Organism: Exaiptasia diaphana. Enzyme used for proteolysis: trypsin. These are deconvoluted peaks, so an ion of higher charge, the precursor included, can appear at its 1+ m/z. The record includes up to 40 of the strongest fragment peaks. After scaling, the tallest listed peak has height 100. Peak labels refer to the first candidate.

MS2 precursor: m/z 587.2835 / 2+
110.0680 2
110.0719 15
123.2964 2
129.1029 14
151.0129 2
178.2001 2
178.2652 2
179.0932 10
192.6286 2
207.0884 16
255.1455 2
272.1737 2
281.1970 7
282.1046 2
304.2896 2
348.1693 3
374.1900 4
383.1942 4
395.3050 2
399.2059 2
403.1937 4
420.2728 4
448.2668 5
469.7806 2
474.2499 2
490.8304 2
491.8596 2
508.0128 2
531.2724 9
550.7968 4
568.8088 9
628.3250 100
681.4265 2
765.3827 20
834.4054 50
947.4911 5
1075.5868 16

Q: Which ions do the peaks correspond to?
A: 272.1737 is y2 +PR, 474.2499 is y4 +MA, 531.2724 is y5 +G, 628.3250 is y6 +P, 765.3827 is y7 +H, 383.1942 is y7(2+), 255.1455 is y2-NH3, 834.4054 is y8-H3PO4, 947.4911 is y9-H3PO4, 448.2668 is b4-H3PO4, 110.0719 is Imm-H

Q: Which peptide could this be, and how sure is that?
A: KLS[Phospho]HPGMAPR 99%

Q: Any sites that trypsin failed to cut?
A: The number of missed sites is 1: after K1.

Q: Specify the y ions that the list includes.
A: y2, y4, y5, y6 and y7.

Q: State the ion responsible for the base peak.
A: The peak at m/z 628.3250 is y6: the last 6 residues (PGMAPR), charge 1+.